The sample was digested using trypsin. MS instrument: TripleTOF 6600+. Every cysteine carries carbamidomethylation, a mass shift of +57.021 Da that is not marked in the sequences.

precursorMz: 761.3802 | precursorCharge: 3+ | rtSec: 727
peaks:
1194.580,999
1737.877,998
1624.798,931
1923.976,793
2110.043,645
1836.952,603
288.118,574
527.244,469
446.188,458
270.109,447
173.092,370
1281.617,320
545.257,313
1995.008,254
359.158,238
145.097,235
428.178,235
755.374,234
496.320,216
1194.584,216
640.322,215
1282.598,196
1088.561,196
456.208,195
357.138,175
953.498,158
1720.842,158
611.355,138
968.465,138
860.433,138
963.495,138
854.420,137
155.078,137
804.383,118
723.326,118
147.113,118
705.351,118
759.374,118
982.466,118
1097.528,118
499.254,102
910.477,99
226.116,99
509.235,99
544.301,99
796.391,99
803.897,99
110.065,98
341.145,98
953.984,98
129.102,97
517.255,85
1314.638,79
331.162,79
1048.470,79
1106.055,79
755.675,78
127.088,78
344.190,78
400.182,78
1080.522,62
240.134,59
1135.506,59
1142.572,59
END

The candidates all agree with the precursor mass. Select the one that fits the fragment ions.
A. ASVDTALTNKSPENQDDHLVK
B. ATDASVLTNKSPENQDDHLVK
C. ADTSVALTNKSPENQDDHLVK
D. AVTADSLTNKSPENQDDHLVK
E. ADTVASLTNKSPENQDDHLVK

(B)
The counts of b and y ions that match are 16 for A, 24 for B, 18 for C, 16 for D and 18 for E.

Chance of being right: 99%
Fragment matches: 1194.580 y10 | 1737.877 y15 | 1624.798 y14 | 1923.976 y17 | 2110.043 y19 | 1836.952 y16 | 288.118 b3 | 527.244 b6-18 | 446.188 b5 | 270.109 b3-18 | 173.092 b2 | 1281.617 y11 | 545.257 b6 | 1995.008 y18 | 359.158 b4 | 145.097 a2 | 428.178 b5-18 | 755.374 p-18(3+) | 496.320 y4 | 640.322 b7-18 | 1088.561 b11 | 953.498 y17-18(2+) | 1720.842 y15-17 | 611.355 y5 | 968.465 y8 | 860.433 y15-18(2+) | 854.420 y7 | 804.383 y14-17(2+) | 147.113 y1 | 705.351 y12(2+) | 759.374 b8 | 1097.528 y9 | 910.477 y16-17(2+) | 803.897 y14-18(2+) | 341.145 b4-18 | 953.984 y17-17(2+) | 129.102 y1-18 | 1314.638 b13 | 331.162 a4 | 1106.055 y20(2+) | 344.190 int TNK